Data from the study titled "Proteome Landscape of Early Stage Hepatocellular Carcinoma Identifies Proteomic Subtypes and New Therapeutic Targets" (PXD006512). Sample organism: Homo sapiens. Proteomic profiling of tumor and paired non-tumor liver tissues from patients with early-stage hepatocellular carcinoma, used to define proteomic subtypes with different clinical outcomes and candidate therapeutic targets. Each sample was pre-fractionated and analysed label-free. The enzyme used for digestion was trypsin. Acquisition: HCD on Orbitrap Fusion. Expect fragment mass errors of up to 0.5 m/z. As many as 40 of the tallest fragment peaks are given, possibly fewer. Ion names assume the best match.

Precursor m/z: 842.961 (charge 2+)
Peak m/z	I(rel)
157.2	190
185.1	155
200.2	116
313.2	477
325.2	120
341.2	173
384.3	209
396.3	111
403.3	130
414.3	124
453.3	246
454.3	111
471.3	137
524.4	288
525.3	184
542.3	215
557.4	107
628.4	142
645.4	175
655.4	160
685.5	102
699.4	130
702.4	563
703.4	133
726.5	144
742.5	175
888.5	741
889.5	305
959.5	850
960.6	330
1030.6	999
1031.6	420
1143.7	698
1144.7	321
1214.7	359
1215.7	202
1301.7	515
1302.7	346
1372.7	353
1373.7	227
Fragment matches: a2+ = 157.2 | b2+ = 185.1 | b3+ = 313.2 | b4+ = 384.3 | y4+ = 403.3 | b5-H2O+ = 453.3 | b5+ = 471.3 | b6-H2O+ = 524.4 | b6+ = 542.3 | y6-NH3+ = 628.4 | y6+ = 645.4 | b7+ = 655.4 | y7-NH3+ = 685.5 | y7+ = 702.4 | y7+ isotope = 703.4 | b8+ = 726.5 | y8+ = 888.5 | y8+ isotope = 889.5 | y9+ = 959.5 | y9+ isotope = 960.6 | y10+ = 1030.6 | y10+ isotope = 1031.6 | y11+ = 1143.7 | y11+ isotope = 1144.7 | y12+ = 1214.7 | y12+ isotope = 1215.7 | y13+ = 1301.7 | y13+ isotope = 1302.7 | y14+ = 1372.7 | y14+ isotope = 1373.7
Candidate: ALQASALAAWGGK(cam)AANK
Estimated probability: 0.70
Other candidates: -